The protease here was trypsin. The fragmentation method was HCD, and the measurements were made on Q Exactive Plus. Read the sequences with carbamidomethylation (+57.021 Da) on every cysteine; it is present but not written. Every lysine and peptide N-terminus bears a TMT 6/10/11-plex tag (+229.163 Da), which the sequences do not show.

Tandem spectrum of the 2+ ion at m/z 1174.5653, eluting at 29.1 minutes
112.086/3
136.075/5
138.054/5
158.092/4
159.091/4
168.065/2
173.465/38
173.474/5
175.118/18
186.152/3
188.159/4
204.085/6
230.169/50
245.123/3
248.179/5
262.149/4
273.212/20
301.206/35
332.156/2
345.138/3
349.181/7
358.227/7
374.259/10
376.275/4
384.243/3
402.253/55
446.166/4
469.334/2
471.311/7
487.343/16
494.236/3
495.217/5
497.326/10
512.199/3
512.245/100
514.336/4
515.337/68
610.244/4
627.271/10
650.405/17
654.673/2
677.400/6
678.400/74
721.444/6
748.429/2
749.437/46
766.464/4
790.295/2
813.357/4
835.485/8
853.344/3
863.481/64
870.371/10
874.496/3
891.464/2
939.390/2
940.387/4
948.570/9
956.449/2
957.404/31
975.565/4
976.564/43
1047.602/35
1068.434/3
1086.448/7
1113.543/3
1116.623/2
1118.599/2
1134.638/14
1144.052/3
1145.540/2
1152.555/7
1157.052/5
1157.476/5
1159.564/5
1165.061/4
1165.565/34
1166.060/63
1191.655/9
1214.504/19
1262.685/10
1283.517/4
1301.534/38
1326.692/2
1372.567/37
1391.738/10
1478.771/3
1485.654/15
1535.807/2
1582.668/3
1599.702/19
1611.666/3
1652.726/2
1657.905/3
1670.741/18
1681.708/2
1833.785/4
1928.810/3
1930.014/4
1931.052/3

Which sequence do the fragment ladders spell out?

Precursor m/z 1174.5653, charge 2+, neutral mass 2347.116 Da.

With water plus a proton (19.018) as the starting point, the y ladder from the C-terminus reads:
y1 175.118: +156.100 = R
y2 262.149: +87.031 = S
y3 349.181: +87.032 = S
y4 512.245: +163.064 = Y
y5 627.271: +115.026 = D
y6 813.357: +186.086 = W
y7 870.371: +57.014 = G
y8 957.404: +87.033 = S
y9 1086.448: +129.044 = E
y10 1157.476: +71.028 = A
y11 1214.504: +57.028 = G
y12 1301.534: +87.030 = S
y13 1372.567: +71.033 = A
y14 1485.654: +113.087 = L/I
y15 1599.702: +114.048 = N
y16 1670.741: +71.039 = A
y17 1833.785: +163.044 = Y
End of the y ladder to MH+: 514.34 = a gap (residues unknown)

Start at 1.007 (a proton) and follow the b series from the N-terminus:
b1 301.206: +300.199 = A with the terminal +229.16
b2 402.253: +101.047 = T
b3 515.337: +113.084 = L/I
b4 678.400: +163.063 = Y
b5 749.437: +71.037 = A
b6 863.481: +114.044 = N
b7 976.564: +113.083 = L/I
b8 1047.602: +71.038 = A
b9 1134.638: +87.036 = S
b10 1191.655: +57.017 = G
b11 1262.685: +71.030 = A
b12 1391.738: +129.053 = E
b13 1478.771: +87.033 = S

The peptide matched here is ATLYANLASGAESGWDYSSR; its mass is calculated as 2347.128 Da. The ladders do not distinguish L from I.

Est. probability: 0.99
Peak annotations:
* 112.086 = imm(R-NH3)
* 136.075 = imm(Y)
* 158.092 = y1-NH3
* 159.091 = imm(W)
* 175.118 = y1
* 230.169 = tag ion
* 245.123 = y2-NH3
* 262.149 = y2
* 273.212 = a1
* 301.206 = b1
* 332.156 = y3-NH3
* 345.138 = internal SGAE
* 349.181 = y3
* 374.259 = a2
* 384.243 = b2-H2O
* 402.253 = b2
* 446.166 = internal SGWD
* 487.343 = a3
* 494.236 = y4-H2O
* 495.217 = y4-NH3
* 497.326 = b3-H2O
* 512.245 = y4
* 515.337 = b3
* 610.244 = y5-NH3
* 627.271 = y5
* 650.405 = a4
* 678.400 = b4
* 721.444 = a5
* 749.437 = b5
* 813.357 = y6
* 835.485 = a6
* 853.344 = y7-NH3
* 863.481 = b6
* 870.371 = y7
* 939.390 = y8-H2O
* 948.570 = a7
* 957.404 = y8
* 976.564 = b7
* 1047.602 = b8
* 1068.434 = y9-H2O
* 1086.448 = y9
* 1116.623 = b9-H2O
* 1134.638 = b9
* 1157.476 = y10
* 1165.565 = parent-H2O^2
* 1166.060 = parent-NH3^2
* 1191.655 = b10
* 1214.504 = y11
* 1262.685 = b11
* 1283.517 = y12-H2O
* 1301.534 = y12
* 1372.567 = y13
* 1391.738 = b12
* 1478.771 = b13
* 1485.654 = y14
* 1582.668 = y15-NH3
* 1599.702 = y15
* 1652.726 = y16-H2O
* 1670.741 = y16
* 1833.785 = y17